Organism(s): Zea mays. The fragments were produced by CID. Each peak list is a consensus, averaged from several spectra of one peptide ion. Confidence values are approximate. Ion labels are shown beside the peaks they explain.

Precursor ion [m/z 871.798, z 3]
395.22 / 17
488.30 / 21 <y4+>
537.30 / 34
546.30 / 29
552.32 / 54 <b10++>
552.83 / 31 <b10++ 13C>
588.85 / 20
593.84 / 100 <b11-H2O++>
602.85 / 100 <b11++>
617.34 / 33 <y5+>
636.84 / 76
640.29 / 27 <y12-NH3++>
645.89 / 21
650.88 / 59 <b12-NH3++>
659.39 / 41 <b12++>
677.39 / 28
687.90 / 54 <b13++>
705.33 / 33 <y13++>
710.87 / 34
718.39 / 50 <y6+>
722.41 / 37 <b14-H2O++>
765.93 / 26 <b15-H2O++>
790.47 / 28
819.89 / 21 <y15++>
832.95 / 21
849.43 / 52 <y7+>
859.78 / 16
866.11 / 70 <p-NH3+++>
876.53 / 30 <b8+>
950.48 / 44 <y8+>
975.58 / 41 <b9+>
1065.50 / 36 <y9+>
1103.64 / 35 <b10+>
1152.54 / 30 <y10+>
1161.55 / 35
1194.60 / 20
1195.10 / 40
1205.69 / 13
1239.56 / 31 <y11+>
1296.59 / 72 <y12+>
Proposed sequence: LLATVQHIVQTLGSSDTMTEDILK
Confidence: 0.99
Runners-up: none found
PTMs: none
Calculated monoisotopic mass: 2612.3731 Da
Matched intensity: 72%